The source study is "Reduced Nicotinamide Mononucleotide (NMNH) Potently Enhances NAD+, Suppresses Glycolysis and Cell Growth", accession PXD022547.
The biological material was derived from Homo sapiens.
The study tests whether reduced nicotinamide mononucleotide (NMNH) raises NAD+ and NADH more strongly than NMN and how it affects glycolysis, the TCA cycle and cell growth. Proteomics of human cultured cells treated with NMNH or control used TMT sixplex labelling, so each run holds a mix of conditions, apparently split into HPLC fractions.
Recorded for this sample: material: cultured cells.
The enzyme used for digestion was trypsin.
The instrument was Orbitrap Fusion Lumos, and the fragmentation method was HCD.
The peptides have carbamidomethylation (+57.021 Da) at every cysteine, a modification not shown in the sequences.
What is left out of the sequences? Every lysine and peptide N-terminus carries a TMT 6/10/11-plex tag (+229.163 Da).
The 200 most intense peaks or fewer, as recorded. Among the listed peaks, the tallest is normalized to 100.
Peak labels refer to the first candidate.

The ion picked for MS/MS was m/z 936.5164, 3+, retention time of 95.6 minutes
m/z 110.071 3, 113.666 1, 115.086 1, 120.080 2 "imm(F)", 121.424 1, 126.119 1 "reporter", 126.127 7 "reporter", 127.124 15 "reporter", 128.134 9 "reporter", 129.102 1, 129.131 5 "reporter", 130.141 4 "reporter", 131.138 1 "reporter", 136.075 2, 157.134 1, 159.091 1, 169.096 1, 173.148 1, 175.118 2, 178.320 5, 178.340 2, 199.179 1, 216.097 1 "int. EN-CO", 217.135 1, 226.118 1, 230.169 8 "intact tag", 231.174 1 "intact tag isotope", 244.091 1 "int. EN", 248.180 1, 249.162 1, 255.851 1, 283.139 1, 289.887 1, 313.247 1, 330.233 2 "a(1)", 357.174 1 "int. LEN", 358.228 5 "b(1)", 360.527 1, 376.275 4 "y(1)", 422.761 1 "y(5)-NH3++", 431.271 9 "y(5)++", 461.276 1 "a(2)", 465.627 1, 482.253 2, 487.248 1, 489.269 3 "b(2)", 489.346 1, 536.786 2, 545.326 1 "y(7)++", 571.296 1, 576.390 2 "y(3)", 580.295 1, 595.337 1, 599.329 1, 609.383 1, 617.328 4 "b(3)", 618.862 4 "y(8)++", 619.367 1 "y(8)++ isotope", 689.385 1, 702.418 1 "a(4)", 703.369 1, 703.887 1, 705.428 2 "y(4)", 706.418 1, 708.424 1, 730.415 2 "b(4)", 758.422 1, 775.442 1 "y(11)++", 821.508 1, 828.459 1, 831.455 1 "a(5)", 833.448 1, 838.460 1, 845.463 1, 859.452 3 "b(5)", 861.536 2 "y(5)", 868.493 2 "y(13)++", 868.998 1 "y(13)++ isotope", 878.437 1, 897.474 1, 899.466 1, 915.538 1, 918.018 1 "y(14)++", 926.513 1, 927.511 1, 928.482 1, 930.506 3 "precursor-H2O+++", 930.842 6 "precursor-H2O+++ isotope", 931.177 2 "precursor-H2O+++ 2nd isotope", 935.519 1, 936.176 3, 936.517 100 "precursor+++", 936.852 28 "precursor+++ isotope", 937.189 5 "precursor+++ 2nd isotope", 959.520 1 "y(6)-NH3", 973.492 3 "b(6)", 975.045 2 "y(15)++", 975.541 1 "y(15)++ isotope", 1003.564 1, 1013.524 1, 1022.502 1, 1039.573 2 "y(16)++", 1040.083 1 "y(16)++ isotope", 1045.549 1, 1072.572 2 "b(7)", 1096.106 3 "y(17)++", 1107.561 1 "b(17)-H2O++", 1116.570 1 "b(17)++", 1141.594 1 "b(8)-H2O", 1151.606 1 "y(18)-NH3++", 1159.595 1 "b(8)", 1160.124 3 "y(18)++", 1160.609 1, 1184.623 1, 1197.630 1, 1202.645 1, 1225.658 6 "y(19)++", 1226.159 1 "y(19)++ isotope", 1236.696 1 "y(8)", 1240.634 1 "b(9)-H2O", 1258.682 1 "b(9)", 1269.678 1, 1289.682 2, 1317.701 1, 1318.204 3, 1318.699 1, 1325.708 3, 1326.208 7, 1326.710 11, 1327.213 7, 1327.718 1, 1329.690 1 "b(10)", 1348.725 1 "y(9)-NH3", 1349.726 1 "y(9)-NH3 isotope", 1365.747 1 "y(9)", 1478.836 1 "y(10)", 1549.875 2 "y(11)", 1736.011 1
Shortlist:
* QMQLENVSVALEFLDRESIK, 99%
Formula: C118[13C]8H209N29[15N]2O38S
Precursor error: -1.1 ppm
Matched intensity: 75%
Bond coverage: 17 of 19
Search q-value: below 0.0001